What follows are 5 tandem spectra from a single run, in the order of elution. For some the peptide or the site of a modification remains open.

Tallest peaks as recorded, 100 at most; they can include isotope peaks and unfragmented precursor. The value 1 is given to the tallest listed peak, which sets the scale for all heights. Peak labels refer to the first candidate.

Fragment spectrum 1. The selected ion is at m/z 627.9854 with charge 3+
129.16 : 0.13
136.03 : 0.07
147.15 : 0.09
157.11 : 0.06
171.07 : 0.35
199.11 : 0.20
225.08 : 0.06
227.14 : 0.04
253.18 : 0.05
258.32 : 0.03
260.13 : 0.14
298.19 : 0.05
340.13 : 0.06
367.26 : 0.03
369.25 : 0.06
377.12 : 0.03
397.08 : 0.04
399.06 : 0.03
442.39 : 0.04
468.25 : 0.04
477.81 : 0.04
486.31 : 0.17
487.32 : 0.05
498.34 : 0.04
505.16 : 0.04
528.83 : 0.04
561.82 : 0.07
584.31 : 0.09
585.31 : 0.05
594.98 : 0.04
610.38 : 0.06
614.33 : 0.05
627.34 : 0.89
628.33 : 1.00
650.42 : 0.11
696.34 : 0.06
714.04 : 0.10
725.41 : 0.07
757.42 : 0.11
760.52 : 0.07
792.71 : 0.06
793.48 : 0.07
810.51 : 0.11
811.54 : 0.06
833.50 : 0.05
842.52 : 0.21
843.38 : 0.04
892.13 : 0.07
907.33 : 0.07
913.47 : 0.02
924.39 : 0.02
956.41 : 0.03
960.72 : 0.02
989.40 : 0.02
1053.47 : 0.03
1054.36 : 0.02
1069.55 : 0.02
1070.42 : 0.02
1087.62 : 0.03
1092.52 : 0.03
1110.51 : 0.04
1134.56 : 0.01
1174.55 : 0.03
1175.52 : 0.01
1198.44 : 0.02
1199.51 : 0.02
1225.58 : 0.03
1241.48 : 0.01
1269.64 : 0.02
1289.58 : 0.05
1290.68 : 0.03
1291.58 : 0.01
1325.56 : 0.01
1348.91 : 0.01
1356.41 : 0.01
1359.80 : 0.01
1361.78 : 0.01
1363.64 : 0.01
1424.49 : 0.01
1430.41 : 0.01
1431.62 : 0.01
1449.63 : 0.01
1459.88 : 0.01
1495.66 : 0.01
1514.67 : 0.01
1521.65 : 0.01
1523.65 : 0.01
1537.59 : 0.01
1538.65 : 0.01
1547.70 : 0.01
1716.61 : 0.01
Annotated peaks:
m/z 129.16: y1-H2O
m/z 136.03: Y immonium
m/z 147.15: y1
m/z 171.07: a2
m/z 199.11: b2
m/z 260.13: y2
m/z 298.19: b3
m/z 369.25: b4
m/z 468.25: y4-H2O
m/z 486.31: y4
m/z 487.32: y4 iso1
m/z 594.98: y15(3+)
m/z 614.33: y5
m/z 714.04: y11(2+)
m/z 757.42: y12(2+)
m/z 760.52: y6-NH3
m/z 792.71: y13(2+)
m/z 833.50: y14-H2O(2+)
m/z 842.52: y14(2+)
m/z 892.13: y15(2+)
m/z 924.39: y7
m/z 1069.55: y8-H2O
m/z 1070.42: y8-NH3
m/z 1087.62: y8
m/z 1174.55: y9
m/z 1175.52: y9 iso1
m/z 1289.58: y10
m/z 1290.68: y10 iso1
Proposed peptides:
1) VVVASHDSYM(ox)YKPELK - 99%
Theoretical neutral mass: 1880.9342 Da | Source protein: TRPM8 channel-associated factor homolog (LOC108711268, A0A1L8GZZ1) | Location: 263-278

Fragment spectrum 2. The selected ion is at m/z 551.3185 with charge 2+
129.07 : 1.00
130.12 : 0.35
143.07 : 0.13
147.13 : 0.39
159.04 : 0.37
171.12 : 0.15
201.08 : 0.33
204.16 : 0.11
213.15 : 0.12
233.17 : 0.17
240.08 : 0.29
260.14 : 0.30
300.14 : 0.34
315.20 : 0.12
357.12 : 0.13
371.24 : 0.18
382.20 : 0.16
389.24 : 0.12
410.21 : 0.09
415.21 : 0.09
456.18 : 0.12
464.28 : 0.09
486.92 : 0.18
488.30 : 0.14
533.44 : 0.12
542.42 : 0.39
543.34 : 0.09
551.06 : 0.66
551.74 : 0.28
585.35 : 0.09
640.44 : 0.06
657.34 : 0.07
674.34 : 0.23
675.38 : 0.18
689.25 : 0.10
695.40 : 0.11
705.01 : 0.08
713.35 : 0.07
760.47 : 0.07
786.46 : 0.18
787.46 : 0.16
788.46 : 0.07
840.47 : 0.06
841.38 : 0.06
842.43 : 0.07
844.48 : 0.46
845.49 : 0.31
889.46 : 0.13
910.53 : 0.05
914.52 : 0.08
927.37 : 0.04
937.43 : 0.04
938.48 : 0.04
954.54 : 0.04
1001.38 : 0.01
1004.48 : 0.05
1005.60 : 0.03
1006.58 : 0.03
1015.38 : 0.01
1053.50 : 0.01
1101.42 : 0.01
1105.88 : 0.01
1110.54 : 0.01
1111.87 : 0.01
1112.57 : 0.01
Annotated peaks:
m/z 129.07: y1-H2O
m/z 147.13: y1
m/z 159.04: W immonium
m/z 240.08: b2-H2O
m/z 260.14: y2
m/z 315.20: b3
m/z 371.24: y3-H2O
m/z 389.24: y3
m/z 410.21: b4-H2O
m/z 486.92: y8(2+)
m/z 488.30: y4
m/z 542.42: precursor-H2O(2+)
m/z 657.34: y5-NH3
m/z 674.34: y5
m/z 695.40: b6-H2O
m/z 713.35: b6
m/z 787.46: y6
m/z 788.46: y6 iso1
m/z 842.43: b7
m/z 844.48: y7
m/z 845.49: y7 iso1
m/z 937.43: b8-H2O
m/z 938.48: b8-NH3
m/z 954.54: y8-H2O
Proposed peptides:
1) EKGLWVELK - 50%
2) EKGIWVELK - 50%
The I/L forms fit the peaks equally well.

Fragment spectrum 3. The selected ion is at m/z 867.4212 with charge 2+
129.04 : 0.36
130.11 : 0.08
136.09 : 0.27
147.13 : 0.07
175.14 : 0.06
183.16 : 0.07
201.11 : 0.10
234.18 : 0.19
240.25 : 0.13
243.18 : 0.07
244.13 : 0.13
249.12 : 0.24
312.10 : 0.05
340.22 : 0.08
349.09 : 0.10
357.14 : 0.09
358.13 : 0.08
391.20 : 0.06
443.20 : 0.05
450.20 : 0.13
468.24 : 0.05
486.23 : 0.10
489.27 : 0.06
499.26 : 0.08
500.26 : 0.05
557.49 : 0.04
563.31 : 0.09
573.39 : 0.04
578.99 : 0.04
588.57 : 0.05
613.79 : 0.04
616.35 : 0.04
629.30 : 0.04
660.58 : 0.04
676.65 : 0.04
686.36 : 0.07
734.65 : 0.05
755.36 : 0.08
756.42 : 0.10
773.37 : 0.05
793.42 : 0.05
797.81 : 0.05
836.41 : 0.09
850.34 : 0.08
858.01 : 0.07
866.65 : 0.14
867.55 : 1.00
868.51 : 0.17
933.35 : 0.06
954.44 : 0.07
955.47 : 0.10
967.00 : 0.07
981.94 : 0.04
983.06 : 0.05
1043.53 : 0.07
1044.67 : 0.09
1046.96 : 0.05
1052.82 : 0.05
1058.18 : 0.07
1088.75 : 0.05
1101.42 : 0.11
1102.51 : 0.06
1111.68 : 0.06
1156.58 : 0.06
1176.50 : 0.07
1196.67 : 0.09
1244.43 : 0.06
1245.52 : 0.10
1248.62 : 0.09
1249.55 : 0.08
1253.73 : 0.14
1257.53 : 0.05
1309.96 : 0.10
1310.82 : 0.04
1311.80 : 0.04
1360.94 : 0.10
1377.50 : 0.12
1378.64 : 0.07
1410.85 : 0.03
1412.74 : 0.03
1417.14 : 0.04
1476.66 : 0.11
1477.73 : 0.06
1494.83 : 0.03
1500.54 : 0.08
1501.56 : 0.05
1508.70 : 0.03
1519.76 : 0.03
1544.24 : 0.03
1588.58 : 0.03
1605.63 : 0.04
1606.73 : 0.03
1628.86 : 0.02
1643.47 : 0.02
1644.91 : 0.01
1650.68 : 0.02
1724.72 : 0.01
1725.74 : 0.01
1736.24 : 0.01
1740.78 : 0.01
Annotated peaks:
m/z 129.04: y1-H2O
m/z 136.09: Y immonium
m/z 147.13: y1
m/z 234.18: y2
m/z 240.25: b2-H2O
m/z 340.22: b3-NH3
m/z 349.09: y3
m/z 357.14: b3
m/z 450.20: y4
m/z 468.24: b4-H2O
m/z 486.23: b4
m/z 563.31: y5
m/z 616.35: b5-NH3
m/z 954.44: y8
m/z 1101.42: y9
m/z 1102.51: y9 iso1
m/z 1248.62: y10
m/z 1249.55: y10 iso1
m/z 1377.50: y11
m/z 1378.64: y11 iso1
m/z 1476.66: y12
m/z 1477.73: y12 iso1
m/z 1500.54: b12
m/z 1501.56: b12 iso1
m/z 1588.58: y13-NH3
m/z 1605.63: y13
m/z 1606.73: y13 iso1
Proposed peptides:
1) KEVEFFNNYLTDSK - 99%
Theoretical neutral mass: 1732.8308 Da

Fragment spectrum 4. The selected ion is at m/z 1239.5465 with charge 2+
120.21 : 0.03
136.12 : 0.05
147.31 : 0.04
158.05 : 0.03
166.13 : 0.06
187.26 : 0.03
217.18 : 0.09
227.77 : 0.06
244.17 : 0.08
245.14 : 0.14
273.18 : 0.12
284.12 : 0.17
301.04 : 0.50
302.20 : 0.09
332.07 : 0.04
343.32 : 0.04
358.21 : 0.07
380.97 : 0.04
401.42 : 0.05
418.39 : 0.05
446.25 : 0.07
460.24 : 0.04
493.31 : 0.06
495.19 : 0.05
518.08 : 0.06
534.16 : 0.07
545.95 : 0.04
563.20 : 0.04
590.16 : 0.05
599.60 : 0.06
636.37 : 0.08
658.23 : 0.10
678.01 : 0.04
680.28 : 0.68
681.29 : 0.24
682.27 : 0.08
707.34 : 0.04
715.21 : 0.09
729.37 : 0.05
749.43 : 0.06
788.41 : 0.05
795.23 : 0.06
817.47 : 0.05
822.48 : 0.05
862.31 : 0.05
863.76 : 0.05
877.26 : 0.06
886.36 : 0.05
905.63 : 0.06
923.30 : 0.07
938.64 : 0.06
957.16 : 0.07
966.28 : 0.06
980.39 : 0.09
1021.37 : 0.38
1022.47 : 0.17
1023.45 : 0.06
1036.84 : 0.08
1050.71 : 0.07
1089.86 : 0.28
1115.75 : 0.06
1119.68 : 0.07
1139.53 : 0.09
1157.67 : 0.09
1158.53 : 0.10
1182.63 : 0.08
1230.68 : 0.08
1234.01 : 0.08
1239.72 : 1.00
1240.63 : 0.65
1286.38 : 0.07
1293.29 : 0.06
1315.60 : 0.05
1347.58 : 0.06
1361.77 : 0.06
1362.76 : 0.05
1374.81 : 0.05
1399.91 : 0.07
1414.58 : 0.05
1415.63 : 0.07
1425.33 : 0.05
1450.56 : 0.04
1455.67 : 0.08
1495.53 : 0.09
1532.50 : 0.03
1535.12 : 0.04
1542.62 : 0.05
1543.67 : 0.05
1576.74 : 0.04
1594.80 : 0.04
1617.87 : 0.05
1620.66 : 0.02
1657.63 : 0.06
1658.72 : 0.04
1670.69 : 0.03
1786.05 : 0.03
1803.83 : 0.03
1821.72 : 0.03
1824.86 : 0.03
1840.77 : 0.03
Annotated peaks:
m/z 120.21: F immonium
m/z 158.05: y1-NH3
m/z 244.17: y2-H2O
m/z 245.14: y2-NH3
m/z 273.18: a2
m/z 301.04: b2
m/z 332.07: y3-NH3
m/z 658.23: b5
m/z 680.28: y6
m/z 681.29: y6 iso1
m/z 795.23: y7
m/z 1021.37: y9
m/z 1022.47: y9 iso1
m/z 1089.86: y18(2+)
m/z 1230.68: precursor-H2O(2+)
m/z 1414.58: y12
m/z 1542.62: y13
m/z 1543.67: y13 iso1
m/z 1657.63: y14
m/z 1658.72: y14 iso1
Proposed peptides:
1) YHPFLYDQETYPEDPYASSR - 90%
Theoretical neutral mass: 2477.0812 Da | Source protein: Structural maintenance of chromosomes flexible hinge domain-containing protein 1 (smchd1.L, A0A1L8FYP6) | Location: 422-441

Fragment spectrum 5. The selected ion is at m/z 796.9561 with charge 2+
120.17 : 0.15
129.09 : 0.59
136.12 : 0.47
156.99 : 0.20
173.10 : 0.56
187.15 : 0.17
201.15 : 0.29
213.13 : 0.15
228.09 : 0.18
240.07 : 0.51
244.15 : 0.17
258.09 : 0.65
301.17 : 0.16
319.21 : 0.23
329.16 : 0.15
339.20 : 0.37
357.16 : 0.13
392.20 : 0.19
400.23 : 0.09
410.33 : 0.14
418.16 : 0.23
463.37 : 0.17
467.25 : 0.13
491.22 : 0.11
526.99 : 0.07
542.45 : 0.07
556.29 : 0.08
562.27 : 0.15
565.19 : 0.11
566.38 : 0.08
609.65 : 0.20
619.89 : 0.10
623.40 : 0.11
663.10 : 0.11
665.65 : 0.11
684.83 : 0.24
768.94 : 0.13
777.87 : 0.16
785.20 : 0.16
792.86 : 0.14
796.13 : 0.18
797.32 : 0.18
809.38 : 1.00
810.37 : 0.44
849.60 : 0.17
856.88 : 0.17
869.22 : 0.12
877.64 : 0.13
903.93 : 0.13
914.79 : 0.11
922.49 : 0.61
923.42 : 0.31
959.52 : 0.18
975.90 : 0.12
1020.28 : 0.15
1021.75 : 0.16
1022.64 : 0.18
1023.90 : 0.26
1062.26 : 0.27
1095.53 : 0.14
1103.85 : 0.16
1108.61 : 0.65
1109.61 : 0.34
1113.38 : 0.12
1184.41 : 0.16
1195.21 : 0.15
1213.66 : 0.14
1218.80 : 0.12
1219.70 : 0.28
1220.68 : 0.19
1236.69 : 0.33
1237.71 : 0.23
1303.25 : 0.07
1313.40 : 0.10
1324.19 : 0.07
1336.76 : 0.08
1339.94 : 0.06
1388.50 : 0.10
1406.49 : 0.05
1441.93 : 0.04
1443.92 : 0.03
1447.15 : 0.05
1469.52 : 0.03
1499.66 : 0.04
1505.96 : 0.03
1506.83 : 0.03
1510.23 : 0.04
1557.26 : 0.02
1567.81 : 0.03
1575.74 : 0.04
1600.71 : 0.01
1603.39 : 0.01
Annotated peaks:
m/z 120.17: F immonium
m/z 129.09: a2
m/z 156.99: b2
m/z 240.07: b3-H2O
m/z 258.09: b3
m/z 301.17: y3-H2O
m/z 319.21: y3
m/z 329.16: a4
m/z 339.20: b4-H2O
m/z 357.16: b4
m/z 400.23: y4-H2O
m/z 418.16: y4
m/z 467.25: b5-H2O
m/z 565.19: y5
m/z 809.38: y7
m/z 810.37: y7 iso1
m/z 922.49: y8
m/z 923.42: y8 iso1
m/z 1108.61: y10
m/z 1109.61: y10 iso1
m/z 1236.69: y11
m/z 1237.71: y11 iso1
Proposed peptides:
1) GVTVQSVLPFFVATK - 99%
Theoretical neutral mass: 1591.8974 Da

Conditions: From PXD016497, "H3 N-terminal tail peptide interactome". Sample species: Xenopus laevis. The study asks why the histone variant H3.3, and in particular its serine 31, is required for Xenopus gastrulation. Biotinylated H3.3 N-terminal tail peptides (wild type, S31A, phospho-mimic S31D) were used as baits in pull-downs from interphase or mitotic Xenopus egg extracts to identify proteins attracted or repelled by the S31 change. The sample: material: egg extract; extract: biotinylated H3.3 N-terminal tail peptide pull-down, streptavidin beads. The proteins were cleaved with trypsin. The peptide ions were fragmented by HCD; the mass spectrometer was Orbitrap Fusion. The fragment scans are low resolution (about ±0.5 m/z).